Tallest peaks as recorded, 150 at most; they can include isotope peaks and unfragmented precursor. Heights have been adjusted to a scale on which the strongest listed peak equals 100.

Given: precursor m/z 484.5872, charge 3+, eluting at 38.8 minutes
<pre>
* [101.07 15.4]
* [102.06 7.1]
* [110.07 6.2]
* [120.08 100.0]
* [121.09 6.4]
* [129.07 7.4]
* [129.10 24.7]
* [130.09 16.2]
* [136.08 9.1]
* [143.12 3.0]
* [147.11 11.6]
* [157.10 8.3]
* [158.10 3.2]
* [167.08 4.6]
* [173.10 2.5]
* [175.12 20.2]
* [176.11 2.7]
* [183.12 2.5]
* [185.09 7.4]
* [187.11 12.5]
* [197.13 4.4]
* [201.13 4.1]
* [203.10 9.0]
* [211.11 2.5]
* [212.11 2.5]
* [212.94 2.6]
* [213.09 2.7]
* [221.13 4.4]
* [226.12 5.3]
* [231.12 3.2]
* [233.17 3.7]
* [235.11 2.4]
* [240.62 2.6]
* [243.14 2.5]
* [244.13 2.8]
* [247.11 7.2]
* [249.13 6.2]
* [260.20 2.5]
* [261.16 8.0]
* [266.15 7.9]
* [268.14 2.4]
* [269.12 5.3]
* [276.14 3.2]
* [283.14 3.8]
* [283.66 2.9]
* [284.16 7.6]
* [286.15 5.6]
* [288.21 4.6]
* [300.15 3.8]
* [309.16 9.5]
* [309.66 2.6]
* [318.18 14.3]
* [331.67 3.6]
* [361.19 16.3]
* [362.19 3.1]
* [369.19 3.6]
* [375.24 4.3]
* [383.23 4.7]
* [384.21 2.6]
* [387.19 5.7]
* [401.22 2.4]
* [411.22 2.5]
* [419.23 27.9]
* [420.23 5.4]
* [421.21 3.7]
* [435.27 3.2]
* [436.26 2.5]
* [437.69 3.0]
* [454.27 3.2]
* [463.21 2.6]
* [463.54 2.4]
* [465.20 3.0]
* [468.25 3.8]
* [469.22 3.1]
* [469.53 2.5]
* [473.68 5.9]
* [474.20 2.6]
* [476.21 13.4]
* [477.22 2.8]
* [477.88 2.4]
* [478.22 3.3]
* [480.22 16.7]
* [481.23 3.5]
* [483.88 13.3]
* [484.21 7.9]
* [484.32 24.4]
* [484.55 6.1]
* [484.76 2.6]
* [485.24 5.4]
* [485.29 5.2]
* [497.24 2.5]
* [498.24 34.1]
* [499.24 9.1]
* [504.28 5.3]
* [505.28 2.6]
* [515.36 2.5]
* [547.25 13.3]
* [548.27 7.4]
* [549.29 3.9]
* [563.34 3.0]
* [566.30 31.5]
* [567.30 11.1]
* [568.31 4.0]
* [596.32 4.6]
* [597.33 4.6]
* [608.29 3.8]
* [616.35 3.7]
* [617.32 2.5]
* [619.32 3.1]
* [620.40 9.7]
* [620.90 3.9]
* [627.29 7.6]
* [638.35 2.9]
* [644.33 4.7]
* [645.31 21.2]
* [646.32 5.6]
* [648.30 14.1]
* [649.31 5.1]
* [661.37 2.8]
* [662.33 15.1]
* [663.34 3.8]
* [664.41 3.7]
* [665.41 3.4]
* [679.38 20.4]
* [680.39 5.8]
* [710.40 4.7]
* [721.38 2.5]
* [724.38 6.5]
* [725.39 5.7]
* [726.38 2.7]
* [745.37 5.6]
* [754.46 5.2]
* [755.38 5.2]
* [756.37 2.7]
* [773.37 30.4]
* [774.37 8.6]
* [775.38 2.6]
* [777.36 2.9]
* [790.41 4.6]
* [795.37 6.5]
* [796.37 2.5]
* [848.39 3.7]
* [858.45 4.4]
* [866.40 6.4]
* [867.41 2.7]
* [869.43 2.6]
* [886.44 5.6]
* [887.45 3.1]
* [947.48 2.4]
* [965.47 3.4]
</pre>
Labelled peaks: 147.11 y1 +K, 261.16 y2 +N, 318.18 y3 +G, 419.23 y4 +T, 566.30 y5 +F, 283.66 y5++, 679.38 y6 +L, 286.15 b2 +ER, 498.24 b4 +PD, 645.31 b5 +F, 773.37 b6 +Q, 387.19 b6++, 886.44 b7 +L, 129.10 y1-H2O, 130.09 y1-NH3, 244.13 y2-NH3, 401.22 y4-H2O, 661.37 y6-H2O, 790.41 y7-NH3, 268.14 b2-H2O, 269.12 b2-NH3, 480.22 b4-H2O, 240.62 b4-H2O++, 627.29 b5-H2O, 869.43 b7-NH3, 644.33 b11-H2O++, 102.06 a1, 745.37 a6, 726.38 precursor++, 185.09 PD-CO internal, 213.09 PD internal, 221.13 FT-CO internal, 231.12 FT-H2O internal, 249.13 FT internal, 369.19 RPD internal, 101.07 Q immonium, 120.08 F immonium, 121.09 F immonium isotope, 481.23 b4-H2O isotope, 499.24 b4 isotope, 567.30 y5 isotope, 680.39 y6 isotope, 774.37 b6 isotope, 775.38 b6 2nd isotope
Hits:
#1 ERPDFQLFTGNK | 99%
Mods: none
Chemical formula: C65H98N18O20
Error: +13.3 ppm
Bond coverage: 9 of 11
Taxon: Homo sapiens
Measured neutral mass: 1450.740 Da
Residues the ladder does not order: E1-R2, P3-D4

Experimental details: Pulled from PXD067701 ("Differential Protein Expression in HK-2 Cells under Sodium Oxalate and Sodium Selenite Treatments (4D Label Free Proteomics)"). The material is from Homo sapiens. Sample details: strain: HK-2; material: cells. The sample was digested using trypsin. MS/MS on Q Exactive, fragmentation by HCD.